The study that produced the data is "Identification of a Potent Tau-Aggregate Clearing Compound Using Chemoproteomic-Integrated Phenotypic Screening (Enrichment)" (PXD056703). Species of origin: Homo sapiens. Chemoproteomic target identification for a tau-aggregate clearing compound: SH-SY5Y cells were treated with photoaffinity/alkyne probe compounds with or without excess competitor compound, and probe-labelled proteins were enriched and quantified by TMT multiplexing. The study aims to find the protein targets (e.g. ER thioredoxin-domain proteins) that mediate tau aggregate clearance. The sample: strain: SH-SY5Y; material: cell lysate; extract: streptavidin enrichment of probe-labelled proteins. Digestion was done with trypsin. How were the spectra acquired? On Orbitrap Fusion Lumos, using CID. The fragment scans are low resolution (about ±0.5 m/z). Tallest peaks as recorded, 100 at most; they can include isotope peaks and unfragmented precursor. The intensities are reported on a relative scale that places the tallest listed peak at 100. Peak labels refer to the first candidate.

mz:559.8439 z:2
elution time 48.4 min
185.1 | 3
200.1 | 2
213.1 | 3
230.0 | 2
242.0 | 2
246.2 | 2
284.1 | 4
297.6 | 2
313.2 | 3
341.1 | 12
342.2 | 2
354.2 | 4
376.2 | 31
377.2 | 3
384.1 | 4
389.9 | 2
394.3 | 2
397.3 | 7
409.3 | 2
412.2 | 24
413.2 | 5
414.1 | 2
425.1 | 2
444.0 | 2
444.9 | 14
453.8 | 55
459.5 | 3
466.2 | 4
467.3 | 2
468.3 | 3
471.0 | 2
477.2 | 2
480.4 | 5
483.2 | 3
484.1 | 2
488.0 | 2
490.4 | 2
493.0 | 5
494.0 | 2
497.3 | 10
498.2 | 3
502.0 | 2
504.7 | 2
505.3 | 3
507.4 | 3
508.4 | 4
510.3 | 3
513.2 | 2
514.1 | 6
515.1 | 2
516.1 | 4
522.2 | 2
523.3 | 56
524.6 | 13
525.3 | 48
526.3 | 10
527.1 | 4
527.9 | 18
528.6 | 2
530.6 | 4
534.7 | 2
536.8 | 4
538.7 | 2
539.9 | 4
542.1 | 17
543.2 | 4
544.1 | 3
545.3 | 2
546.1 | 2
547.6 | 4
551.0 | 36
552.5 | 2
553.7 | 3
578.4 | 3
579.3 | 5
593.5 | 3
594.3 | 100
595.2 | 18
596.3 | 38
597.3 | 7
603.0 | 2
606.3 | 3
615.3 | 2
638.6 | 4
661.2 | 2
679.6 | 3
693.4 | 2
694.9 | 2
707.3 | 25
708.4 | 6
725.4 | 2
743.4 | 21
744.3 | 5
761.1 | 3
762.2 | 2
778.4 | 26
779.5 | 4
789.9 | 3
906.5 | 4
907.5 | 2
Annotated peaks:
m/z 376.2: y1 +K(+229.16)
m/z 523.3: y2 +M(+15.99)
m/z 594.3: y3 +A
m/z 707.3: y4 +L
m/z 778.4: y5 +A
m/z 906.5: y6 +Q
m/z 453.8: y6²⁺
m/z 213.1: b2 +VI
m/z 341.1: b3 +Q
m/z 412.2: b4 +A
m/z 525.3: b5 +L
m/z 596.3: b6 +A
m/z 743.4: b7 +M(+15.99)
m/z 578.4: b6-H2O
m/z 579.3: b6-NH3
m/z 185.1: a2
m/z 313.2: a3
m/z 497.3: a5
m/z 551.0: precursor-H2O²⁺
m/z 377.2: y1 13C
m/z 413.2: b4 13C
m/z 526.3: b5 13C
m/z 595.2: y3 13C
m/z 597.3: b6 13C
m/z 708.4: y4 13C
m/z 744.3: b7 13C
m/z 779.5: y5 13C
m/z 907.5: y6 13C
Likeliest peptide: VIQALAM(+15.99)K(+229.16)
Confidence: 0.99
Molecular formula: C47[13C]4H92N11[15N]O13S
Theoretical neutral mass: 1117.6732 Da
Precursor mass error: +0.0 ppm
Share of listed intensity explained: 69%
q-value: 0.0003
Organism: Homo sapiens
Observed mass: 1117.673 Da